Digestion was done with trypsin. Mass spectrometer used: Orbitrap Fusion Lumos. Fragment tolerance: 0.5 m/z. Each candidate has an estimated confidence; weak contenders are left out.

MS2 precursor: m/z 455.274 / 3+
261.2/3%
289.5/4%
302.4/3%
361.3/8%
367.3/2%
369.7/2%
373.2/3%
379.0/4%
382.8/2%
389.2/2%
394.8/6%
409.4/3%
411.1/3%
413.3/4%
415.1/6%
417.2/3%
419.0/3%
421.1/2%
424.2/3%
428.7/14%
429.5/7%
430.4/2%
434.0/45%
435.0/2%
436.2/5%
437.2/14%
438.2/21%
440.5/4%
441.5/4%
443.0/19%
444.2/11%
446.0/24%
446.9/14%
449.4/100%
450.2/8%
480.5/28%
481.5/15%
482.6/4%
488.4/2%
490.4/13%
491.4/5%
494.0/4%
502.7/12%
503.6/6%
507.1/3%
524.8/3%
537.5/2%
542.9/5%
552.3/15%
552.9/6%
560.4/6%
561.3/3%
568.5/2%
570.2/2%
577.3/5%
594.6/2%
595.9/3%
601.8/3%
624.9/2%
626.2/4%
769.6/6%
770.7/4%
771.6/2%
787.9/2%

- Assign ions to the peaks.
  y3 = 361.3; y4 = 490.4; y8²⁺ = 443.0; b3 = 367.3; b4 = 480.5; b8²⁺ = 438.2; b9²⁺ = 502.7; b10²⁺ = 552.3; y8-H2O²⁺ = 434.0; parent-H2O³⁺ = 449.4; y4 iso1 = 491.4

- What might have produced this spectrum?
  RPLLPPSIEVSR
P(correct): 0.98

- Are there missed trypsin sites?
  Missed cleavages: none.

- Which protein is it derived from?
  phosphoenolpyruvate carboxylase (SELMODRAFT_148941, D8RQ18), residues 569 to 580; the same sequence is also encoded elsewhere (other genes: 1).

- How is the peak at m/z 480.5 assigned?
  The ion b4 accounts for m/z 480.5: the first 4 residues (RPLL), charge 1+.